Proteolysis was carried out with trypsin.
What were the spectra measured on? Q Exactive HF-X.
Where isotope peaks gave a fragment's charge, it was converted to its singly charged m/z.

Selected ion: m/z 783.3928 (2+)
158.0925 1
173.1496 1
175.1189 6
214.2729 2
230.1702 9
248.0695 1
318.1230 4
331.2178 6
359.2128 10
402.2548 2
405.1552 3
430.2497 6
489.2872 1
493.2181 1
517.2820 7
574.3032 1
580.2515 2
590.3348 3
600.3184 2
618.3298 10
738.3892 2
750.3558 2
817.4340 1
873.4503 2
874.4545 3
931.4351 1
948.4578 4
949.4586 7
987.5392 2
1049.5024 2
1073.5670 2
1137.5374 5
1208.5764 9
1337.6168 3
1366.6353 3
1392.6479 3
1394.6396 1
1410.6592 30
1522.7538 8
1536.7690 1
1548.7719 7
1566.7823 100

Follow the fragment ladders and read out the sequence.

The precursor at m/z 783.3928, charge 2+, has a neutral mass of 1564.771 Da.

The y ions, taken from the C-terminus, build up from water plus a proton (19.018):
y1 175.1189: +156.1011 = R
y? 493.2181: +318.0992 = an open gap
y? 580.2515: +87.0334 = S
y? 750.3558: +170.1043 = a gap that may be A + V, or G + L/I (this step gives no order)
y? 948.4578: +198.1020 = a gap that may be P + T (this step gives no order)
y? 1049.5024: +101.0446 = T
Delta mass, final y ion to intact peptide (MH+): 516.28 = a gap that may be T + W, after taking off the terminal +229.16 (this step gives no order)

b-ion ladder, read starting at the N-terminus, from a single proton (1.007):
b1 359.2128: +358.2055 = E with the terminal +229.16
b2 430.2497: +71.0369 = A
b3 517.2820: +87.0323 = S
b4 618.3298: +101.0478 = T
b? 873.4503: +255.1205 = an open gap
b? 1073.5670: +200.1167 = a gap that may be L/I + S, or T + V (this step gives no order)

b 873.4503 plus y 750.3558 differs from the neutral mass plus two protons by 57.02 = G
b 873.4503 plus y 580.2515 differs from the neutral mass plus two protons by 113.08 = L/I

Result: (tmt)-EAST[gap 198.1020]GLS[gap 318.0992]R, incomplete where a mass is shown. Mass does not tell L from I, so L stands for either.

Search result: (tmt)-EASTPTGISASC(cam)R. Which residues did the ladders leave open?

PT weighs 198.100, for the gap of 198.1020.
ASC(cam) weighs 318.100, for the gap of 318.0992.
Whole peptide: calculated 1564.772 Da, measured 1564.771.

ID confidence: 0.99
Annotation: [(175.1189, "y1"), (493.2181, "y4"), (580.2515, "y5"), (750.3558, "y7"), (948.4578, "y9"), (1049.5024, "y10"), (359.2128, "b1"), (430.2497, "b2"), (517.2820, "b3"), (618.3298, "b4"), (873.4503, "b7"), (1073.5670, "b9"), (158.0925, "y1-NH3"), (318.1230, "y2-NH3"), (405.1552, "y3-NH3"), (931.4351, "y9-NH3"), (600.3184, "b4-H2O"), (331.2178, "a1"), (402.2548, "a2"), (489.2872, "a3"), (590.3348, "a4"), (230.1702, "whole tag")]